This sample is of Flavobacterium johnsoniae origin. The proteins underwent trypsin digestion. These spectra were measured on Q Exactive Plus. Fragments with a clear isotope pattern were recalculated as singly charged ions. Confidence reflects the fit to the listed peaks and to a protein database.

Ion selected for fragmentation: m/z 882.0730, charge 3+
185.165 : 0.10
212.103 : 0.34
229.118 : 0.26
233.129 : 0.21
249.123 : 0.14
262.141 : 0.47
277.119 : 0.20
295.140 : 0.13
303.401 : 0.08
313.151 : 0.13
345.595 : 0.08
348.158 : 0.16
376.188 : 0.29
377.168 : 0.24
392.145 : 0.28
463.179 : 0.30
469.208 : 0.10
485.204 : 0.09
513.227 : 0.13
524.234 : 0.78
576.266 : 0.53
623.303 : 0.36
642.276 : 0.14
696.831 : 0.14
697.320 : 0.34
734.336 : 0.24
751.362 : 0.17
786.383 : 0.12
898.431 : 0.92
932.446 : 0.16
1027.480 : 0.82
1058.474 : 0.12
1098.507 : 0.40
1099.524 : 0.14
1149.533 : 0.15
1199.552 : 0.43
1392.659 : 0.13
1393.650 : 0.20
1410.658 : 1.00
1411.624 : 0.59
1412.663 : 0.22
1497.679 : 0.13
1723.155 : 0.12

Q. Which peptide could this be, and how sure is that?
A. IDFEALNEGSASPNTAEFQVFDDK [99%]

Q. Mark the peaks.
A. 1410.658 is y12 | 898.431 is y7 | 1027.480 is y8 | 524.234 is y4 | 576.266 is b5 | 262.141 is y2 | 1199.552 is y10 | 1098.507 is y9 | 623.303 is y5 | 697.320 is y12-NH3++ | 212.103 is internal PN | 463.179 is internal DFEA | 376.188 is b3 | 392.145 is internal DFE | 229.118 is b2 | 377.168 is y3 | 734.336 is y6-NH3 | 277.119 is internal FE | 1393.650 is y12-NH3 | 751.362 is y6 | 348.158 is internal FEA | 932.446 is b8 | 249.123 is internal FE-CO | 696.831 is y12-H2O++ | 313.151 is internal PNT | 295.140 is internal PNT-H2O | 1497.679 is y13 | 1392.659 is y12-H2O | 513.227 is internal PNTAE | 1058.474 is b10-H2O

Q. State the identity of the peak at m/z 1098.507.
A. The m/z 1098.507 peak is y9, meaning the last 9 residues (AEFQVFDDK), charge 1+.